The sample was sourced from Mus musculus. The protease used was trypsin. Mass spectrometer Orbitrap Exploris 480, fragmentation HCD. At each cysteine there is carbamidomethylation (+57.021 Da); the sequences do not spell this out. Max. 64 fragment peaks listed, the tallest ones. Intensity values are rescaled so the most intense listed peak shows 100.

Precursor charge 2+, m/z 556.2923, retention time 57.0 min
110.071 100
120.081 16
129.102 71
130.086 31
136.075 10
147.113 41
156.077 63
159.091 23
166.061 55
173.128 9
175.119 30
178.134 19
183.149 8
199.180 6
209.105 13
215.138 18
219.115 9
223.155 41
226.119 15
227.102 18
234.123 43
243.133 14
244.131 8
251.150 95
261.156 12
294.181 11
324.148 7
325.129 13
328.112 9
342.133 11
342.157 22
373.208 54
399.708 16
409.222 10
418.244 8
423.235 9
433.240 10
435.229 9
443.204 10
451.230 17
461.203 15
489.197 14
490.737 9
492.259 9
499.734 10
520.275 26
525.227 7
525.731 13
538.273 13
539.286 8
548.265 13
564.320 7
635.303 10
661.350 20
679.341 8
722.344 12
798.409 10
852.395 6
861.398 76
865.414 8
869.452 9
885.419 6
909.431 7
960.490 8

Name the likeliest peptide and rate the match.
LEAHIDTANK
Conf.: very strong, 99%

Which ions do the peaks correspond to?
| m/z | ion |
|---|---|
| 110.071 | H immonium |
| 129.102 | y_1-H2O |
| 130.086 | y_1-NH3 |
| 147.113 | y_1 |
| 215.138 | a_2 |
| 243.133 | b_2 |
| 244.131 | y_2-NH3 |
| 261.156 | y_2 |
| 399.708 | y_7²⁺ |
| 423.235 | a_4 |
| 433.240 | y_4 |
| 435.229 | y_8²⁺ |
| 451.230 | b_4 |
| 548.265 | y_5 |
| 661.350 | y_6 |
| 679.341 | b_6 |
| 798.409 | y_7 |
| 869.452 | y_8 |